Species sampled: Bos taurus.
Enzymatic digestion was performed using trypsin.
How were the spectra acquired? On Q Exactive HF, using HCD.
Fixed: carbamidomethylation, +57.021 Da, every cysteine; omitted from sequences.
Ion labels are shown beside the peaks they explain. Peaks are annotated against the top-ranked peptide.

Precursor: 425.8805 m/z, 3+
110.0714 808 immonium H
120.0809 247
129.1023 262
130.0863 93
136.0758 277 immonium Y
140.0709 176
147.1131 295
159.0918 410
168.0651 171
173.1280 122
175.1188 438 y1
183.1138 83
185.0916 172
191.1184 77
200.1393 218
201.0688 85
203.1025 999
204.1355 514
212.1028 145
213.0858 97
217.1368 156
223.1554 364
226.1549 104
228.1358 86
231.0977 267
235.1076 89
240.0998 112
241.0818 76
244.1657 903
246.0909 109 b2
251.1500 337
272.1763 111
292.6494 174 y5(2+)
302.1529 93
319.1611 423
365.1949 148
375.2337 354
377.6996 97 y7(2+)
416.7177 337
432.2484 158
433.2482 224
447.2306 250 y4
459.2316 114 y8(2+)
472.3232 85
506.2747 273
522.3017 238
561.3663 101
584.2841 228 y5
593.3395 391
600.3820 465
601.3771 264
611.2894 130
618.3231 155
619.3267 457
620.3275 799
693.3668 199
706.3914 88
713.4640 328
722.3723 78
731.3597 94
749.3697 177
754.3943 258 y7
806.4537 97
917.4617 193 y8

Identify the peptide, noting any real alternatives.
MNLYGLHSGQR (0.99)

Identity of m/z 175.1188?
The ion at m/z 175.1188 is y1, corresponding to the last residue (R), charge 1+.

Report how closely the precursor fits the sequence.
The deviation from the calculated m/z of 425.8803 is +0.5 ppm.

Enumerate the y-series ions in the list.
y1, y4, y5, y7 and y8.